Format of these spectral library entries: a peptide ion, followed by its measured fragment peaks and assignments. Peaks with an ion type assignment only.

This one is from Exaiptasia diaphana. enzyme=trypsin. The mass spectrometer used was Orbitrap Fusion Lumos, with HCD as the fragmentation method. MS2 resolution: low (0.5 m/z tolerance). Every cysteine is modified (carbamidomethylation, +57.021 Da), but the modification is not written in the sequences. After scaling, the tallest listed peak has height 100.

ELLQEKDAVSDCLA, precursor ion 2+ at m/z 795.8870
203.20 51 y2
215.21 100 a2
243.18 89 b2
338.24 28 b3-H2O
356.21 35 b3
363.15 58 y3
484.46 34 b4
595.40 32 b5-H2O
856.50 36 b7
909.52 39 b8-H2O
927.54 51 b8
1008.57 33 b9-H2O
1026.61 86 b9
1027.60 66 b9 iso1
1228.71 28 b11
Confidence in the match: 0.99